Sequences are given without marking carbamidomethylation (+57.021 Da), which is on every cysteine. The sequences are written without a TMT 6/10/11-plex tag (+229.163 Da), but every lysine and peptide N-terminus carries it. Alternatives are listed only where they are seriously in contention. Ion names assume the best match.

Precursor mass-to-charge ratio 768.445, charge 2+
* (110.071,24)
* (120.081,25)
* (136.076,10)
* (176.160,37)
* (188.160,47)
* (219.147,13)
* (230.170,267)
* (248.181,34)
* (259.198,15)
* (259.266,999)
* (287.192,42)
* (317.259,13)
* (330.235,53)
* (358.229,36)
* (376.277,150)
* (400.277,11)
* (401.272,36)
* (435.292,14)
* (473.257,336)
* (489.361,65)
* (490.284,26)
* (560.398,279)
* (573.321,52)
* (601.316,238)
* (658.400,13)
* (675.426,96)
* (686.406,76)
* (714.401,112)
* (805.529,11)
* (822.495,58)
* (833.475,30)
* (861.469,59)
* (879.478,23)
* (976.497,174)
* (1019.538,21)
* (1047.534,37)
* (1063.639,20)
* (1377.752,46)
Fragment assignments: y1 at 376.277 | y2 at 489.361 | y3 at 560.398 | y4 at 675.426 | y5 at 822.495 | y7 at 1063.639 | b1 at 287.192 | b2 at 358.229 | b3 at 473.257 | b4 at 601.316 | b5 at 714.401 | b6 at 861.469 | b7 at 976.497 | b8 at 1047.534 | y4-NH3 at 658.400 | a1 at 259.198 | a2 at 330.235 | a4 at 573.321 | a5 at 686.406 | a6 at 833.475 | a8 at 1019.538 | immonium F at 120.081 | whole tag at 230.170
Proposed peptides:
1) GADQIFN[+0.9840]ALK | almost certain, 99%
Modified residues: deamidation on N7
Theoretical neutral mass: 1534.8761 Da
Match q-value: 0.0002
Protein: ATP-dependent zinc metalloprotease FtsH (ftsH, P37476)
Position in protein: 85-94
Order not shown by the fragments: none

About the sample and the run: The sample was obtained from Bacillus subtilis PY79. Digestion: trypsin. What were the spectra measured on? Orbitrap Fusion.